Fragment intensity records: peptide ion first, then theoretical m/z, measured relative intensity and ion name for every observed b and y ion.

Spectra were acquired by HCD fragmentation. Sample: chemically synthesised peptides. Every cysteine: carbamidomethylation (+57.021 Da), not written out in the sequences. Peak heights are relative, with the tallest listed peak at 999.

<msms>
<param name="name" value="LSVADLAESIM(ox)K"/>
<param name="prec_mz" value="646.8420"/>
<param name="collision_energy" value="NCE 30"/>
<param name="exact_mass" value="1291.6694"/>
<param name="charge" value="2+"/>
<Mz>147.1128 201.1234 294.1482 300.1918 371.2289 404.2177 407.2323 486.2558 494.2643 497.2497 546.7839 590.2999 599.3399 623.3069 670.3770 694.3440 799.4196 807.4280 922.4550 993.4921 1092.5605 1179.5925</Mz>
<int>161 741 387 247 215 21 140 204 440 21 75 43 43 440 21 859 21 408 795 999 279 215</int>
<assignment>"y1+" "b2+" "y2+" "b3+" "b4+" "y7++" "y3+" "b5+" "y4+" "y9++" "y10++" "y11++" "b6+" "y5+" "b7+" "y6+" "b8+" "y7+" "y8+" "y9+" "y10+" "y11+"</assignment>
</msms>

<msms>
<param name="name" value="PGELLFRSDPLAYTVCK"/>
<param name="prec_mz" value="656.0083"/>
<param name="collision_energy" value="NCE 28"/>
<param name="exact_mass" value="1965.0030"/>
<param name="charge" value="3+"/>
<Mz>136.0755 147.1128 155.0815 284.1241 307.1435 397.2082 406.2119 407.2345 450.7505 476.2520 507.2596 508.2640 510.2922 556.7904 613.3324 648.8510 655.3321 657.3607 670.3229 728.8663 730.3826 741.3600 780.9065 785.4083 813.4617 841.9504 854.4440 900.4938 906.4717 934.9824 951.4968 1015.5208 1112.5735 1225.6576 1296.6947</Mz>
<int>80 80 200 330 330 210 100 40 10 190 170 979 90 80 140 210 130 20 240 320 50 310 30 410 10 360 50 20 300 999 619 200 30 30 40</int>
<assignment>"immonium Y" "y1+" "b2+" "b3+" "y2+" "b4+" "y3+" "b7++" "b8++" "y8++" "y4+" "b9++" "b5+" "b10++" "b11++" "b12++" "y11++" "b6+" "y5+" "y12++" "b13++" "y6+" "b14++" "y13++" "b7+" "y14++" "y7+" "b8+" "y15++" "y16++" "y8+" "b9+" "b10+" "b11+" "b12+"</assignment>
</msms>

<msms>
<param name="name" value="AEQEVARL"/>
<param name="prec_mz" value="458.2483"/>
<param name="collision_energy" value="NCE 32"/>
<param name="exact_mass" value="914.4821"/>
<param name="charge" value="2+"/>
<Mz>132.1019 201.0870 229.6579 288.2030 329.1456 358.2085 359.2401 458.3085 587.3511 715.4097 844.4523</Mz>
<int>170 350 50 170 90 20 569 799 759 999 40</int>
<assignment>"y1+" "b2+" "y4++" "y2+" "b3+" "y6++" "y3+" "y4+" "y5+" "y6+" "y7+"</assignment>
</msms>

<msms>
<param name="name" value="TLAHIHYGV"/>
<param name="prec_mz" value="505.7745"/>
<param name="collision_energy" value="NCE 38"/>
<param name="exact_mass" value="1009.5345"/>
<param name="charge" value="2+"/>
<Mz>118.0863 175.1077 215.1390 286.1761 337.1927 338.1711 363.1901 398.7086 418.7243 423.2350 455.2507 475.2299 536.3191 588.3140 673.3780 725.3729 796.4100 893.4628</Mz>
<int>140 290 649 50 100 220 280 130 10 629 30 999 460 200 290 140 240 10</int>
<assignment>"y1+" "y2+" "b2+" "b3+" "b6++" "y3+" "y6++" "y7++" "b7++" "b4+" "y8++" "y4+" "b5+" "y5+" "b6+" "y6+" "y7+" "b8+"</assignment>
</msms>

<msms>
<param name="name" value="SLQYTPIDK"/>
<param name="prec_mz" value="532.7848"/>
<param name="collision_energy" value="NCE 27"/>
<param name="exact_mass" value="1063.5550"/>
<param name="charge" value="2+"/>
<Mz>147.1128 201.1234 236.6419 262.1397 287.1658 329.1819 375.2238 432.7267 472.2766 489.2687 492.2453 573.3243 593.2930 736.3876 864.4462</Mz>
<int>54 695 11 174 33 293 33 380 847 65 43 423 33 999 815</int>
<assignment>"y1+" "b2+" "y4++" "y2+" "y5++" "b3+" "y3+" "y7++" "y4+" "y8++" "b4+" "y5+" "b5+" "y6+" "y7+"</assignment>
</msms>

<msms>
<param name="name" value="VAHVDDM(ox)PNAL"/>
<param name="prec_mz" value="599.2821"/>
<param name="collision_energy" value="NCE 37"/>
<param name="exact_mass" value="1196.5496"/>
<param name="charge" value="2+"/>
<Mz>132.1019 171.1128 203.1390 308.1717 317.1819 319.1506 392.6683 407.2401 414.2347 498.2162 522.2671 533.7347 637.2940 784.3294 995.4251 1066.4623</Mz>
<int>140 30 130 589 20 60 150 200 100 30 100 60 659 999 60 30</int>
<assignment>"y1+" "b2+" "y2+" "b3+" "y3+" "b6++" "b7++" "b4+" "y4+" "b9++" "b5+" "b10++" "b6+" "b7+" "b9+" "b10+"</assignment>
</msms>

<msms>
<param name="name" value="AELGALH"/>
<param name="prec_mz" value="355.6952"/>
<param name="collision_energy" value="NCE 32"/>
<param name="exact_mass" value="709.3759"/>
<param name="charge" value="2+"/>
<Mz>156.0768 201.0870 269.1608 340.1979 371.1925 397.2194 510.3035</Mz>
<int>999 220 190 50 10 240 120</int>
<assignment>"y1+" "b2+" "y2+" "y3+" "b4+" "y4+" "y5+"</assignment>
</msms>

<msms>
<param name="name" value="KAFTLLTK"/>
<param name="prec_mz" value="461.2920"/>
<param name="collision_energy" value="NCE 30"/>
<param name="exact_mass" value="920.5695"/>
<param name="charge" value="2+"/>
<Mz>147.1128 200.1394 248.1605 347.2078 361.2445 388.2393 448.2554 474.3286 561.3395 575.3763 674.4236 722.4447 775.4713 793.4818</Mz>
<int>492 119 611 75 268 30 45 149 224 254 254 775 194 999</int>
<assignment>"y1+" "b2+" "y2+" "b3+" "y3+" "b7++" "b4+" "y4+" "b5+" "y5+" "b6+" "y6+" "b7+" "y7+"</assignment>
</msms>

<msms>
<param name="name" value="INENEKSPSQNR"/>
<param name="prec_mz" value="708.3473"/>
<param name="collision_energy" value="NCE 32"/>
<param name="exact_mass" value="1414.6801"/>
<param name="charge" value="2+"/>
<Mz>175.1190 228.1343 357.1768 471.2198 504.2525 530.2625 594.7838 600.2624 601.3052 651.8053 688.3373 815.3893 816.4323 945.4749 1059.5178 1188.5603</Mz>
<int>90 260 160 60 60 160 340 160 839 539 999 160 450 170 210 160</int>
<assignment>"y1+" "b2+" "b3+" "b4+" "y4+" "y9++" "y10++" "b5+" "y5+" "y11++" "y6+" "b7+" "y7+" "y8+" "y9+" "y10+"</assignment>
</msms>

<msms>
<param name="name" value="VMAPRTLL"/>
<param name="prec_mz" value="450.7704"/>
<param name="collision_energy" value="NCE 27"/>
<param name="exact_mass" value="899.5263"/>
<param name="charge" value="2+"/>
<Mz>132.1019 231.1162 300.1974 302.1533 335.7159 385.2231 401.2362 502.3347 599.3875 656.3549 670.4246 769.4389 801.4651</Mz>
<int>60 310 30 60 40 10 20 10 470 10 999 40 340</int>
<assignment>"y1+" "b2+" "y5++" "b3+" "y6++" "b7++" "y7++" "y4+" "y5+" "b6+" "y6+" "b7+" "y7+"</assignment>
</msms>

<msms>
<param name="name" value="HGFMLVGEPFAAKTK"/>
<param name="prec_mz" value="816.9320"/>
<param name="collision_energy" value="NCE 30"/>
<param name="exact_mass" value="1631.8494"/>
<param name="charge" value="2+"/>
<Mz>147.1128 195.0876 248.1605 342.1561 376.2554 447.2926 473.1966 518.3297 586.2806 685.3490 742.3705 743.8792 748.4025 762.4509 871.4131 891.4935 948.5149 1047.5834 1115.5343 1160.6674 1186.5714 1257.6085 1291.7079 1385.7035 1438.7762 1495.7977</Mz>
<int>143 892 285 606 214 214 464 143 678 714 107 285 143 642 678 71 999 606 107 428 214 392 357 107 321 285</int>
<assignment>"y1+" "b2+" "y2+" "b3+" "y3+" "y4+" "b4+" "y5+" "b5+" "b6+" "b7+" "b14++" "y14++" "y7+" "b8+" "y8+" "y9+" "y10+" "b10+" "y11+" "b11+" "b12+" "y12+" "b13+" "y13+" "y14+"</assignment>
</msms>

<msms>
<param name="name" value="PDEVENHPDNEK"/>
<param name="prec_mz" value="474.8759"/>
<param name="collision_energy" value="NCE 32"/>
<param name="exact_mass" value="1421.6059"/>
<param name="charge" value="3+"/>
<Mz>147.1128 213.0870 276.1554 301.6426 342.1296 370.1721 390.1983 411.1748 427.1936 441.1980 505.2253 541.2491 570.2406 574.2361 602.2780 605.7704 663.2839 684.2835 739.3369 821.3424 853.3799 982.4225 1081.4908</Mz>
<int>280 390 210 160 310 40 260 30 140 140 160 160 50 30 999 150 410 150 30 110 100 120 30</int>
<assignment>"y1+" "b2+" "y2+" "y5++" "b3+" "y6++" "y3+" "b7++" "y7++" "b4+" "y4+" "y9++" "b5+" "b10++" "y5+" "y10++" "y11++" "b6+" "y6+" "b7+" "y7+" "y8+" "y9+"</assignment>
</msms>

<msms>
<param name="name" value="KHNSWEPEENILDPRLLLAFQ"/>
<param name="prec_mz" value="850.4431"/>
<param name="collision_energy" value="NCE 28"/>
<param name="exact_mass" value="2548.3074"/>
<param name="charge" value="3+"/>
<Mz>147.0764 294.1448 365.1819 478.2660 569.2516 626.2731 653.3154 682.8151 739.3572 782.3580 796.8706 957.5880 979.9896 1036.5316 1072.6150 1093.0736 1128.5922 1185.6990 1202.1265 1251.5389</Mz>
<int>999 450 50 50 60 370 40 220 100 150 120 280 30 130 60 180 719 120 380 50</int>
<assignment>"y1+" "y2+" "y3+" "y4+" "b9++" "b10++" "b5+" "b11++" "b12++" "b6+" "b13++" "y8+" "b16++" "b17++" "y9+" "b18++" "b19++" "y10+" "b20++" "b10+"</assignment>
</msms>